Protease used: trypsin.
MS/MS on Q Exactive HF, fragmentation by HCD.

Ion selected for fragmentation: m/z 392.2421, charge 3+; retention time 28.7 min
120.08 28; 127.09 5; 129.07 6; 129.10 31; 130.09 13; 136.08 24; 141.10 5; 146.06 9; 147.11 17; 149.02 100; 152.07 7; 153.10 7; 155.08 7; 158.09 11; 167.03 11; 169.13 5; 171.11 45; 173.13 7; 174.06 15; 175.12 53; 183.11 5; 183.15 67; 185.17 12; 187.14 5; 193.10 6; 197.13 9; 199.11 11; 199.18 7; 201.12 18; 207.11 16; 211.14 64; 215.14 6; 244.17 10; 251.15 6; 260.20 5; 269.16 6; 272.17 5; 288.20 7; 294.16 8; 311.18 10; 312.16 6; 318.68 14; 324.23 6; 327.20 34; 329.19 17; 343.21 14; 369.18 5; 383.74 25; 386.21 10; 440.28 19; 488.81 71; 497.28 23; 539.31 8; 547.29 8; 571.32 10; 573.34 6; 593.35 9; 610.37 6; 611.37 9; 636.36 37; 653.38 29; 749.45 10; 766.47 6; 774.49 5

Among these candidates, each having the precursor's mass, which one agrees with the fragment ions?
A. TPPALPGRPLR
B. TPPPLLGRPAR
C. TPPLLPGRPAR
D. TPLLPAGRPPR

Result: C, TPPLLPGRPAR. Match counts for b and y ions: 5 for A, 5 for B, 9 for C and 6 for D.

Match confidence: secure
Peaks accounted for: 158.09 is y1-NH3 | 171.11 is a2 | 175.12 is y1 | 199.11 is b2 | 311.18 is PGR internal | 318.68 is y6-NH3(2+) | 324.23 is PLL internal | 327.20 is y6(2+) | 343.21 is y3 | 383.74 is y7(2+) | 440.28 is y8(2+) | 488.81 is y9(2+) | 539.31 is y5-NH3 | 636.36 is y6-NH3 | 653.38 is y6 | 749.45 is y7-NH3 | 766.47 is y7